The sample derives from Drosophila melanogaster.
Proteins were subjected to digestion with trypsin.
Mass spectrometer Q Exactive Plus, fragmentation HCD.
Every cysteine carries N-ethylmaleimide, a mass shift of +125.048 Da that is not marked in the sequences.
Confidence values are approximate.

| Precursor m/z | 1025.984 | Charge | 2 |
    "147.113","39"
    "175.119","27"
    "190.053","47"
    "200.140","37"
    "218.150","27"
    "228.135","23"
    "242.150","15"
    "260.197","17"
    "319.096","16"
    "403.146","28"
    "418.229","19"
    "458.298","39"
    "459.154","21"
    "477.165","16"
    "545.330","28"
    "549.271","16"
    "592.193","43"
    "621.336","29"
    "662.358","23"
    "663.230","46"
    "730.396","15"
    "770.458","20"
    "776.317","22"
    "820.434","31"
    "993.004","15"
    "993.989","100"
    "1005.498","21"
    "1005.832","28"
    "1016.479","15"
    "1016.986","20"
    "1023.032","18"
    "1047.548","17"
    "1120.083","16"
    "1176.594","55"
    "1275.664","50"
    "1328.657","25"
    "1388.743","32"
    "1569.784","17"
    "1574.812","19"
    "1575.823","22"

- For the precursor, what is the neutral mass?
  2049.953 Da; that is (m/z − 1.00728) times 2.

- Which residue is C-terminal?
  Lysine (K)

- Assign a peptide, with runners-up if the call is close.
  #1 [Acetyl]-M[Oxidation]ESADALVEEQKLMAEAK	high

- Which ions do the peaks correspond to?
  y(1) = 147.113, b(1) = 190.053, y(2)-H2O = 200.140, y(2) = 218.150, b(2) = 319.096, int. ESAD = 403.146, y(4) = 418.229, b(4)-H2O = 459.154, b(4) = 477.165, y(5) = 549.271, b(5) = 592.193, y(6) = 662.358, b(6) = 663.230, y(13)(2+) = 730.396, b(7) = 776.317, precursor-CH4SO(2+) = 993.989, precursor-H2O(2+) = 1016.986, y(9) = 1047.548, y(10) = 1176.594, y(11) = 1275.664, y(12) = 1388.743, y(14) = 1574.812, y(14) M+1 = 1575.823

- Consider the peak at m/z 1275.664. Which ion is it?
  The ion observed at m/z 1275.664 is y(11). It represents the last 11 residues (VEEQKLMAEAK), charge 1+.

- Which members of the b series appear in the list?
  b1, b2, b4, b5, b6 and b7.

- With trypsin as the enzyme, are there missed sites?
  Number missed: 1, directly after K12.

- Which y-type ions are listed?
  y1, y2, y4, y5, y6, y9, y10, y11, y12, y13 and y14.